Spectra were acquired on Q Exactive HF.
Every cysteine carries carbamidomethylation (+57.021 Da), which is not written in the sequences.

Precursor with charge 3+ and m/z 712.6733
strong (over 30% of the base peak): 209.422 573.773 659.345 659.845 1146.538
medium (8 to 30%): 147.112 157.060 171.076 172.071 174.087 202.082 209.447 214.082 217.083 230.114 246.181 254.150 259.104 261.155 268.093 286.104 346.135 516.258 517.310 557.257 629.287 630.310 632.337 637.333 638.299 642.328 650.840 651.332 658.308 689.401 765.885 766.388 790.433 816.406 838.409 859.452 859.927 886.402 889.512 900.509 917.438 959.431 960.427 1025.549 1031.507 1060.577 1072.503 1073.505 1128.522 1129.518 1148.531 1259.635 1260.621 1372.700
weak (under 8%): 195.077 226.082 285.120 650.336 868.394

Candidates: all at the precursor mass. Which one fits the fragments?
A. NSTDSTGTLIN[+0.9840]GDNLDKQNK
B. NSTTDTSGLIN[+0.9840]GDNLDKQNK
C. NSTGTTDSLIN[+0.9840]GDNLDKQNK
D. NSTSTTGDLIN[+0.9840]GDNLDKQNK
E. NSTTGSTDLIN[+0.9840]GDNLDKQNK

Best fit: A
b and y ions with a match: 17 for A, 14 for B, 15 for C, 14 for D and 15 for E.

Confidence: 99%
Interpreted peaks:
mz,ion
147.112,y1
261.155,y2
517.310,y4
632.337,y5
859.452,y7
1031.507,y9
516.258,y9²⁺
1146.538,y10
573.773,y10²⁺
1259.635,y11
630.310,y11²⁺
1372.700,y12
765.885,y14²⁺
816.406,y15²⁺
859.927,y16²⁺
917.438,y17²⁺
202.082,b2
1128.522,y10-H2O
1129.518,y10-NH3
959.431,y18-NH3²⁺
285.120,b3-H2O
286.104,b3-NH3
174.087,a2
766.388,y14²⁺ isotope
1260.621,y11 isotope